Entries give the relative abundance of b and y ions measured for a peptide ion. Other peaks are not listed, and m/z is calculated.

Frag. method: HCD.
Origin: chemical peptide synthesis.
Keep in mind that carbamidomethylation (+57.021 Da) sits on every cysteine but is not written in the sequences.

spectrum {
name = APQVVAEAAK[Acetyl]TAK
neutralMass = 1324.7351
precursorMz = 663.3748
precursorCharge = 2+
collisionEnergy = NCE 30
* 169.097|13.0 [b2]
* 297.156|41.0 [b3]
* 396.224|71.0 [b4]
* 489.303|24.0 [y4]
* 495.293|39.0 [b5]
* 560.340|25.0 [y5]
* 566.330|14.0 [b6]
* 579.330|1.0 [y11 2+]
* 627.856|36.0 [y12 2+]
* 631.377|34.0 [y6]
* 695.372|10.0 [b7]
* 760.420|37.0 [y7]
* 766.409|7.0 [b8]
* 831.457|100.0 [y8]
* 837.446|6.0 [b9]
* 930.525|86.0 [y9]
* 1029.594|37.0 [y10]
* 1157.652|16.0 [y11]
}

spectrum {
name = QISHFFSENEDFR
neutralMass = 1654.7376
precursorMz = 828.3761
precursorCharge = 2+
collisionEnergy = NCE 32
* 175.119|11.0 [y1]
* 242.150|7.0 [b2]
* 322.187|100.0 [y2]
* 329.182|3.0 [b3]
* 437.214|6.0 [y3]
* 466.241|5.0 [b4]
* 566.257|2.0 [y4]
* 613.309|6.0 [b5]
* 664.289|10.0 [y10 2+]
* 680.300|11.0 [y5]
* 707.805|7.0 [y11 2+]
* 760.378|1.0 [b6]
* 764.347|2.0 [y12 2+]
* 809.342|6.0 [y6]
* 896.374|26.0 [y7]
* 1043.443|50.0 [y8]
* 1190.511|45.0 [y9]
* 1327.570|9.0 [y10]
* 1334.565|1.0 [b11]
* 1414.602|17.0 [y11]
}

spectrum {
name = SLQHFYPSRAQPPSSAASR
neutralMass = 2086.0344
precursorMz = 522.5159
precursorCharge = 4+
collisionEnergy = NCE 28
* 175.119|3.0 [y1]
* 201.123|5.0 [b2]
* 202.616|1.0 [y4 2+]
* 246.132|2.0 [y5 2+]
* 262.151|6.0 [y2]
* 333.188|20.0 [y3]
* 338.175|2.0 [y7 2+]
* 386.701|11.0 [y8 2+]
* 388.690|3.0 [b6 2+]
* 404.225|16.0 [y4]
* 437.897|2.0 [y13 3+]
* 439.223|10.0 [b11 3+]
* 466.241|4.0 [b4]
* 471.574|1.0 [b12 3+]
* 491.257|24.0 [y5]
* 492.251|5.0 [y14 3+]
* 541.274|3.0 [y15 3+]
* 558.783|3.0 [b9 2+]
* 578.289|23.0 [y6]
* 586.961|3.0 [y16 3+]
* 594.301|3.0 [b10 2+]
* 607.815|3.0 [y12 2+]
* 613.309|7.0 [b5]
* 629.647|2.0 [y17 3+]
* 656.342|34.0 [y13 2+]
* 658.331|100.0 [b11 2+]
* 667.341|2.0 [y18 3+]
* 675.342|14.0 [y7]
* 706.857|5.0 [b12 2+]
* 737.873|4.0 [y14 2+]
* 772.395|2.0 [y8]
* 776.373|5.0 [b6]
* 798.900|5.0 [b14 2+]
* 811.408|6.0 [y15 2+]
* 842.416|3.0 [b15 2+]
* 1315.654|1.0 [b11]
}